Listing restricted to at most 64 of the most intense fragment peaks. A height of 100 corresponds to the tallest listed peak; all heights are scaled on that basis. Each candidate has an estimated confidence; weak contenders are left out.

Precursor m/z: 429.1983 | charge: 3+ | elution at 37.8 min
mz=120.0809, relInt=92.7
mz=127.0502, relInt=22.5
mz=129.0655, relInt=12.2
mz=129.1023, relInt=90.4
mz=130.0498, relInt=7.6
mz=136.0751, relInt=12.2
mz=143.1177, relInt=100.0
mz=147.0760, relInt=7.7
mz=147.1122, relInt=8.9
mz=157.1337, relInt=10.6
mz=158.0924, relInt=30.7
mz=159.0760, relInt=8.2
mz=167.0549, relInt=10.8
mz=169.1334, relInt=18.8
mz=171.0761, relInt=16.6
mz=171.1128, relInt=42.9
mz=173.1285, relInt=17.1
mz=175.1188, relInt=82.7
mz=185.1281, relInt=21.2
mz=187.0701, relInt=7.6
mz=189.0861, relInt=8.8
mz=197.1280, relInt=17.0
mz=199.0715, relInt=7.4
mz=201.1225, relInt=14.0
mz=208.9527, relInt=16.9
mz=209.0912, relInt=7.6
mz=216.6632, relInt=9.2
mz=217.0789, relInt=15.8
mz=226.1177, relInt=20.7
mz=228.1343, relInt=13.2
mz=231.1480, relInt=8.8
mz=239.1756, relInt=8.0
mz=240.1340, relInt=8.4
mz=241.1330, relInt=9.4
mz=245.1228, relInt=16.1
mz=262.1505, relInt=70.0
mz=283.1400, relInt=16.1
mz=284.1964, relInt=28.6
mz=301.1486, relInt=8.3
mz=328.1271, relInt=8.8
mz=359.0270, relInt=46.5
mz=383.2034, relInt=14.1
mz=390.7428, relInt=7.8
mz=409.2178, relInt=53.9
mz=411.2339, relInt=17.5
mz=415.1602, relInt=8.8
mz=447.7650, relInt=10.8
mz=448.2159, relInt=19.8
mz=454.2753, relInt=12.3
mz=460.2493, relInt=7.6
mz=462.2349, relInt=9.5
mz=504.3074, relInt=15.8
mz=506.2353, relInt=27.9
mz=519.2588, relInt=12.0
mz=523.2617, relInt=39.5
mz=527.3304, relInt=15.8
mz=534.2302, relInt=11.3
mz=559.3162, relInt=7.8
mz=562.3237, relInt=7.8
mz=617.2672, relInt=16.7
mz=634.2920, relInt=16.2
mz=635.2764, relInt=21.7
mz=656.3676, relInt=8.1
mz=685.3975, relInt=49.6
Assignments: 175.12 is y1+ | 262.15 is y2+ | 409.22 is y3+ | 523.26 is y4+ | 301.15 is b3+ | 448.22 is b4+ | 519.26 is b5+ | 634.29 is b6+ | 158.09 is y1-NH3+ | 245.12 is y2-NH3+ | 506.24 is y4-NH3+ | 635.28 is y5-NH3+ | 283.14 is b3-H2O+ | 617.27 is b6-NH3+ | 462.23 is int DKFA | 120.08 is immonium F
Proposed peptides:
1. GDKFADENFSR (confident)
Modifications: none | Theoretical neutral mass: 1284.5735 Da | Error: -0.3 ppm | Bonds covered: 8 of 10 | Neutral mass: 1284.573 Da

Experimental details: Sample details: material: conidial surface peptides (trypsin shaving); medium: potato dextrose agar. Protease: trypsin. Data acquired on Q Exactive HF.